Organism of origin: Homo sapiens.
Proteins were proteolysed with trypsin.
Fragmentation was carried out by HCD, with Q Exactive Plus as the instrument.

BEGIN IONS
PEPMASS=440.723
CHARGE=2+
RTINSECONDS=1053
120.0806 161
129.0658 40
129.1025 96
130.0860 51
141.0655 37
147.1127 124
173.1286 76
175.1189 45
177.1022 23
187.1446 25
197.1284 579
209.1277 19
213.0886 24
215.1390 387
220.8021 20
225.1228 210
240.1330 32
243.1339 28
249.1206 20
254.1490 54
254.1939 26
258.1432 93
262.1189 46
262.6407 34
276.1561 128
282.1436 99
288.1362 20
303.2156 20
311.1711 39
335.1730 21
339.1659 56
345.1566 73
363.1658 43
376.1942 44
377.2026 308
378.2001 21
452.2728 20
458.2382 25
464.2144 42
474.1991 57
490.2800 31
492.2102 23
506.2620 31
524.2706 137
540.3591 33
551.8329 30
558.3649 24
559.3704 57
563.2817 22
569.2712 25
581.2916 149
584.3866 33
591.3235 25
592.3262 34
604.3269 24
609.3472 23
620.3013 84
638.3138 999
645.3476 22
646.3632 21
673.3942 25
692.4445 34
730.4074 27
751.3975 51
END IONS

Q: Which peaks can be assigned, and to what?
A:
147.1127	y1
276.1561	y2
377.2026	y3
524.2706	y4
262.6407	y4++
581.2916	y5
638.3138	y6
751.3975	y7
243.1339	b2
129.1025	y1-H2O
130.0860	y1-NH3
258.1432	y2-H2O
506.2620	y4-H2O
563.2817	y5-H2O
620.3013	y6-H2O
225.1228	b2-H2O
282.1436	b3-H2O
339.1659	b4-H2O
215.1390	a2
262.1189	internal GGF
363.1658	internal GGFT
120.0806	F immonium

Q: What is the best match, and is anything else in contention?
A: ELGGFTEK
Estimated confidence: 99%

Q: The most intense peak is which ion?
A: Ion: y6. m/z: 638.3138. Corresponds to the last 6 residues (GGFTEK), charge 1+.

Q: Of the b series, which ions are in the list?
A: b2.